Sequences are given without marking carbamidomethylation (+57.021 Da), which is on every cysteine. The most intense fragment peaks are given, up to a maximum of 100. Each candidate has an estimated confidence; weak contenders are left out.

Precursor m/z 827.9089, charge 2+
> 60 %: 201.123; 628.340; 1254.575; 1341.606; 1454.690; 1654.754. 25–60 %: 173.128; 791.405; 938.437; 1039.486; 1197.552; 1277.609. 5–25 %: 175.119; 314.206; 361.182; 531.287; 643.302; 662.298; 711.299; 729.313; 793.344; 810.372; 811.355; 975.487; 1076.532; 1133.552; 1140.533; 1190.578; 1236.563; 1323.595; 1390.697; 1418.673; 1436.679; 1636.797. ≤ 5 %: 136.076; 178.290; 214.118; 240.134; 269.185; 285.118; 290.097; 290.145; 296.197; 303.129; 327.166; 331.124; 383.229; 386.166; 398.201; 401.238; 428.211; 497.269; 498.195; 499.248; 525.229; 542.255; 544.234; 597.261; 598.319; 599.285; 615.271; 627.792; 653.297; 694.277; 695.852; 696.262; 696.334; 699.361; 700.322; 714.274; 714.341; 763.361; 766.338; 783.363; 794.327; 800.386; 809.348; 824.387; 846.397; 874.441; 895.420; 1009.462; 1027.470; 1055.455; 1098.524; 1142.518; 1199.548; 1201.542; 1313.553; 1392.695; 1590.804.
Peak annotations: 136.076 is imm. Y, 173.128 is a2, 175.119 is y1, 201.123 is b2, 290.145 is y2, 296.197 is b3-H2O, 303.129 is int. SGGT, 314.206 is b3, 361.182 is y3, 383.229 is b4-H2O, 401.238 is b4, 497.269 is b6-H2O, 531.287 is y5, 598.319 is b7-H2O, 599.285 is y11++, 627.792 is y12++, 628.340 is y6, 662.298 is y13-H2O++, 699.361 is b8-H2O, 791.405 is y7, 846.397 is b9-H2O, 874.441 is y8-CH4SO, 938.437 is y8, 975.487 is y9-CH4SO, 1009.462 is b10-H2O, 1027.470 is b10, 1039.486 is y9, 1076.532 is y10-CH4SO, 1133.552 is y11-CH4SO, 1140.533 is y10, 1190.578 is y12-CH4SO, 1197.552 is y11, 1236.563 is y12-H2O, 1254.575 is y12, 1277.609 is y13-CH4SO, 1323.595 is y13-H2O, 1341.606 is y13, 1390.697 is y14-CH4SO, 1436.679 is y14-H2O, 1454.690 is y14
Proposed peptides:
1) TVLSGGTTM(+15.99)YPGIADR (confidence 50%)
2) TVLSGGTTM(+15.99)YPGLADR (confidence 50%)
Observed mass: 1653.803 Da

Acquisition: Sample species: Mus musculus. Sample conditions: material: CD4+ effector T cells; extract: Strep-Tactin affinity purification of PD-1 complexes. The protease here was trypsin. Spectra were acquired on Orbitrap Fusion Lumos. Peaks come from MaxQuant's processed lists, in which most multiply charged fragments are given as 1+.